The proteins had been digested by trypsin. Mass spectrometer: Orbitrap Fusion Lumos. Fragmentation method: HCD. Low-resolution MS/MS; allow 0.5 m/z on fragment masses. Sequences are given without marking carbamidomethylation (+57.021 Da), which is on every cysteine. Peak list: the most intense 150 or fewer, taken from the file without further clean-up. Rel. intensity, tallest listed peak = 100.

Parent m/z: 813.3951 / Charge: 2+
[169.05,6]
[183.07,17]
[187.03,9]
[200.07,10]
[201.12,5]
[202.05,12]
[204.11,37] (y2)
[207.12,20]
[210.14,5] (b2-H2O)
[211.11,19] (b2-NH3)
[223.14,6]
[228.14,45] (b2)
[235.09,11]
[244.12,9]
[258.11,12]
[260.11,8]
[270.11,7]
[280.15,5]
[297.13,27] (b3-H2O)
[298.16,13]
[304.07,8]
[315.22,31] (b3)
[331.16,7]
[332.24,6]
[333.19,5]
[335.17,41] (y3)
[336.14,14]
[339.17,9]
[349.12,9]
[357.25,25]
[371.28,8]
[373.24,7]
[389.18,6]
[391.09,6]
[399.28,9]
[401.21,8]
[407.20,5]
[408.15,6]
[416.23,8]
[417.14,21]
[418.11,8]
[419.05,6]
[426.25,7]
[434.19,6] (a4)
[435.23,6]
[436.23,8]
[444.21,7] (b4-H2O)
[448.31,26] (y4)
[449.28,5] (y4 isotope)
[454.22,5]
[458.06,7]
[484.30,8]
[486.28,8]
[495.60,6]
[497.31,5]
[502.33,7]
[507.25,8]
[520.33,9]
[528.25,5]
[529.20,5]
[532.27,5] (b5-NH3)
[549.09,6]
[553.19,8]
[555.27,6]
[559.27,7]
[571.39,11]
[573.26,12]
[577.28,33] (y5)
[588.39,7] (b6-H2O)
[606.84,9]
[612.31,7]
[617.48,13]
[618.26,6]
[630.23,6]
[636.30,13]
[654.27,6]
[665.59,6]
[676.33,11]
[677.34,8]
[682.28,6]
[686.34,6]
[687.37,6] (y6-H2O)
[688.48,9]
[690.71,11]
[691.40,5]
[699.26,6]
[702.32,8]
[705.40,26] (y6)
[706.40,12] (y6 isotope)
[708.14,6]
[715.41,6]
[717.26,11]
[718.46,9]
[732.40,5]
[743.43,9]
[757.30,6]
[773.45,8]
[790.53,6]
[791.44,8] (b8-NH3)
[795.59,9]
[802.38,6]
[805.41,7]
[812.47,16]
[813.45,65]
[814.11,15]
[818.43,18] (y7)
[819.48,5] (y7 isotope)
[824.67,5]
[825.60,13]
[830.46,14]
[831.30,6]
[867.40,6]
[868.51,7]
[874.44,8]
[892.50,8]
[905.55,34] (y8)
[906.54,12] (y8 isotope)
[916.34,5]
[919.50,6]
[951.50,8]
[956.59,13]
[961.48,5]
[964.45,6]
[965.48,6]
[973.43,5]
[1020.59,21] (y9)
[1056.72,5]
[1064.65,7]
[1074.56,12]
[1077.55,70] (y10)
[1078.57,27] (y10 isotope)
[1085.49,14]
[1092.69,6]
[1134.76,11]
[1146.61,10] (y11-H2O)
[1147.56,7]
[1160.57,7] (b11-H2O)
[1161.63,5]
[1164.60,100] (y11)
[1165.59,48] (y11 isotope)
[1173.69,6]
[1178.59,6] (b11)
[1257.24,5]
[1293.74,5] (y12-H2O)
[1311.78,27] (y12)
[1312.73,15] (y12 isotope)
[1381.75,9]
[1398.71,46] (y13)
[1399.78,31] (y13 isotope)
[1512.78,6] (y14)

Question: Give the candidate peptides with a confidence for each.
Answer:
  LNSFSGDSLQELMGK - 0.99

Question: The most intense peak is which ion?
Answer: m/z 1164.60 is due to y11, that is, the last 11 residues (SGDSLQELMGK), charge 1+.

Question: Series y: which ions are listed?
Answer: y2, y3, y4, y5, y6, y7, y8, y9, y10, y11, y12, y13 and y14.

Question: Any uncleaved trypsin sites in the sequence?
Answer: There are none.

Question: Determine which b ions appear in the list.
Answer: b2, b3 and b11.